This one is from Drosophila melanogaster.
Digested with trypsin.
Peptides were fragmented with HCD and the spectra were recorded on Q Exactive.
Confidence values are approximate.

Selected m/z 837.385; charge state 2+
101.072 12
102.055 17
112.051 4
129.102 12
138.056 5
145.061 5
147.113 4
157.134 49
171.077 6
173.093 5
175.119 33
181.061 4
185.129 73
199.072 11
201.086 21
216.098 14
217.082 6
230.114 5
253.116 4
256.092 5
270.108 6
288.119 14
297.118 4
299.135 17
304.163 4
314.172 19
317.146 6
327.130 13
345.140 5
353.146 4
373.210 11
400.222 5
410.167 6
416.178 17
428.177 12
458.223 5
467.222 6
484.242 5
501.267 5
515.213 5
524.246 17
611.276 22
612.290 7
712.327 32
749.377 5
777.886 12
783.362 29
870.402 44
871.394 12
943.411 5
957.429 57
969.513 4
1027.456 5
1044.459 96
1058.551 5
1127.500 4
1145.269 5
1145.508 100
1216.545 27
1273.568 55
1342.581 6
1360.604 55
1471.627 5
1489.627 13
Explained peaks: 175.119 (y1 +R), 304.163 (y2 +E), 467.222 (y3 +Y), 524.246 (y4 +G), 611.276 (y5 +S), 712.327 (y6 +T), 783.362 (y7 +A), 870.402 (y8 +S), 957.429 (y9 +S), 1044.459 (y10 +S), 1145.508 (y11 +T), 1216.545 (y12 +A), 1273.568 (y13 +G), 1360.604 (y14 +S), 1489.627 (y15 +E), 185.129 (b2 +IA), 314.172 (b3 +E), 458.223 (b5 +SG), 1127.500 (y11-H2O), 1342.581 (y14-H2O), 1471.627 (y15-H2O), 612.290 (b7-H2O), 157.134 (a2), 145.061 (int SG), 173.093 (int AT), 199.072 (int ES-H2O), 201.086 (int AE), 216.098 (int SGA), 217.082 (int ES), 230.114 (int GAT), 270.108 (int AES-H2O), 288.119 (int AES), 317.146 (int SGAT), 345.140 (int AESG), 102.055 (Imm-E)
Sequence: IAESGATSSSATSGYER (0.99)
Modifications: none
Calculated mass: 1672.7540 Da
Intensity explained: 80%
Backbone bonds with an ion: 15 of 16
From protein: GEO11163p1 (Dmel\CG15432, Q9VQZ5)
Location: 46-62
Organism: Drosophila melanogaster
Residues the ladder does not order: I1-A2